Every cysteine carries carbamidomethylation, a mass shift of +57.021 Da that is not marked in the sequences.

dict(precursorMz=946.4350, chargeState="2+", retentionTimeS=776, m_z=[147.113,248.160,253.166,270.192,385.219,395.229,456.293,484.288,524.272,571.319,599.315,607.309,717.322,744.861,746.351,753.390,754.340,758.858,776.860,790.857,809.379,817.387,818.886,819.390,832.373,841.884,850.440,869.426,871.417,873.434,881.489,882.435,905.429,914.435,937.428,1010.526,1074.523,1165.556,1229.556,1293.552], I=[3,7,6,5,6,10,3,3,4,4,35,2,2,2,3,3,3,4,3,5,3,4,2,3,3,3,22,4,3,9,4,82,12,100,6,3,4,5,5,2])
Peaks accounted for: parent-CH4SO++ = 914.435, b5 = 599.315, y2 = 248.160, b3 = 385.219, parent-H2O++ = 937.428, b2-NH3 = 253.166, y10-CH4SO = 1229.556, b2 = 270.192, b7 = 817.387, b9 = 1074.523, a5 = 571.319, b8-CH4SO = 881.489, b9-CH4SO = 1010.526, a4 = 456.293, b4 = 484.288, y1 = 147.113, b7-CH4SO = 753.390, b6 = 746.351, y6-CH4SO = 754.340, y10 = 1293.552
ID: IRDVDM(ox)AKEMM(ox)EYTK
Confidence in the match: 0.55
Lower-ranked matches: IRDVDM(ox)AKEM(ox)MEYTK (confidence 0.40)
Positional isomers that this scan does not fully resolve.
Taxon: Thermoclostridium stercorarium | Observed mass: 1890.855 Da

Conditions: Experimental condition: organism: SEM1b microbial consortium (Ruminiclostridium thermocellum, Coprothermobacter proteolyticus, Methanothermobacter thermautotrophicus and others); material: cells from culture; medium: spruce cellulose medium; time: 38 h. The peptides result from digestion with trypsin. These are HCD spectra acquired on Q Exactive.